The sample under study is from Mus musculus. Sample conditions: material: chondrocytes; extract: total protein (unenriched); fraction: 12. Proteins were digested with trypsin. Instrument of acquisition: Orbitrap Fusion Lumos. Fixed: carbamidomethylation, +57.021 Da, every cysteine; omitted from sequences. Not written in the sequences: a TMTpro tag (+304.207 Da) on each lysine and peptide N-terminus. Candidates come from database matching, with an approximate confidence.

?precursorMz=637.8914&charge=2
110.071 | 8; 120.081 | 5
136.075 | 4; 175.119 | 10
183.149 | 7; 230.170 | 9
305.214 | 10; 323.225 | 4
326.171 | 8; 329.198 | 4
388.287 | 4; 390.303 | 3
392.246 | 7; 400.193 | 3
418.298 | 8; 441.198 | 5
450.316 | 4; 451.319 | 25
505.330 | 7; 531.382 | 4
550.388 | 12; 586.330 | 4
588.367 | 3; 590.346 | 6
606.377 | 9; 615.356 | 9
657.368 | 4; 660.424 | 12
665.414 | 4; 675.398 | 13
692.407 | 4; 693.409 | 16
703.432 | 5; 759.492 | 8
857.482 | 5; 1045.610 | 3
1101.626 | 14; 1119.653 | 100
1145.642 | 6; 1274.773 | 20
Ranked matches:
#1 LLEVVNQR (confidence 99%)
Elemental formula: C50[13C]7H100N14[15N]2O16
Cleavages seen: 5 of 7
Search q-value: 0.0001
Protein match: [F-actin]-monooxygenase MICAL1 (Mical1, Q8VDP3)
Residues: 1024-1031
Protein's organism: Mus musculus
Measured neutral mass: 1273.768 Da
Matched peaks:
110.071 | 8 ?; 120.081 | 5 ?
136.075 | 4 ?; 175.119 | 10 y1
183.149 | 7 ?; 230.170 | 9 ?
305.214 | 10 intact tag; 323.225 | 4 ?
326.171 | 8 ?; 329.198 | 4 ?
388.287 | 4 ?; 390.303 | 3 a1
392.246 | 7 ?; 400.193 | 3 y3-NH3
418.298 | 8 b1; 441.198 | 5 ?
450.316 | 4 ?; 451.319 | 25 ?
505.330 | 7 ?; 531.382 | 4 b2
550.388 | 12 ?; 586.330 | 4 ?
588.367 | 3 ?; 590.346 | 6 ?
606.377 | 9 ?; 615.356 | 9 y5
657.368 | 4 ?; 660.424 | 12 b3
665.414 | 4 ?; 675.398 | 13 ?
692.407 | 4 ?; 693.409 | 16 ?
703.432 | 5 ?; 759.492 | 8 b4
857.482 | 5 y7; 1045.610 | 3 ?
1101.626 | 14 ?; 1119.653 | 100 ?
1145.642 | 6 ?; 1274.773 | 20 parent